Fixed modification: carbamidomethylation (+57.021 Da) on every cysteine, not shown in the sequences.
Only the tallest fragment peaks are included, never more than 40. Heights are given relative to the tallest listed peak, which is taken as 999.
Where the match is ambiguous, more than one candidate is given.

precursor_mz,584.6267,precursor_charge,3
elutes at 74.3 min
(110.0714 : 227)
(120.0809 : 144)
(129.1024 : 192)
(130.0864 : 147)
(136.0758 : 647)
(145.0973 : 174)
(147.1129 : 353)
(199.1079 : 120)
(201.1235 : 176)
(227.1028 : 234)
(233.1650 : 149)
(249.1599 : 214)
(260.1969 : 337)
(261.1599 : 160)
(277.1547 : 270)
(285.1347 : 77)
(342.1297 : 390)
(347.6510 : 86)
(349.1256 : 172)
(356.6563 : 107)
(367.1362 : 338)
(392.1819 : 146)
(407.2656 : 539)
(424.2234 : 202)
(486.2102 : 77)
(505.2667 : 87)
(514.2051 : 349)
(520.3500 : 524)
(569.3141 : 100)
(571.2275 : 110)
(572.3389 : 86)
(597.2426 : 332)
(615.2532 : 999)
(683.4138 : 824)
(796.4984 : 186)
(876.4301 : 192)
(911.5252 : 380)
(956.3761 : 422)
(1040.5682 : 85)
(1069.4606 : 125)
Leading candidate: NDHFTPEDLYIFLK - 99%
Elemental formula: C83H118N18O24 | Calculated mass: 1750.8566 Da | Matched intensity: 93% | Backbone bonds with an ion: 11 of 13 | Protein match: Ferric uptake regulation protein (fur, A0AA86AK60) | Location: 42-55 | Taxon: Sulfurospirillum multivorans | Neutral mass: 1750.858 Da
Assigned peaks:
- 110.0714: imm. H
- 120.0809: imm. F
- 129.1024: y1-H2O
- 130.0864: y1-NH3
- 136.0758: imm. Y
- 147.1129: y1
- 199.1079: int. TP
- 227.1028: int. PE
- 233.1650: int. IF-CO
- 249.1599: int. LY-CO
- 260.1969: y2
- 261.1599: int. IF
- 277.1547: int. LY
- 285.1347: int. HF
- 342.1297: int. PED
- 347.6510: b6-H2O++
- 349.1256: b3-H2O
- 356.6563: b6++
- 367.1362: b3
- 392.1819: int. DLY
- 407.2656: y3
- 424.2234: int. YIF
- 486.2102: a4
- 505.2667: int. DLYI
- 514.2051: b4
- 520.3500: y4
- 569.3141: y9++
- 597.2426: b5-H2O
- 615.2532: b5
- 683.4138: y5
- 796.4984: y6
- 911.5252: y7
- 956.3761: b8
- 1040.5682: y8
- 1069.4606: b9

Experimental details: Organisms in this study: Sulfurospirillum multivorans and Sulfurospirillum cavolei NBRC 109482. Conditions of this sample: material: cells; extract: crude extract, short SDS gel cleanup. Digestion enzyme: trypsin. For these measurements the instrument was Orbitrap Fusion and fragmentation was done by HCD.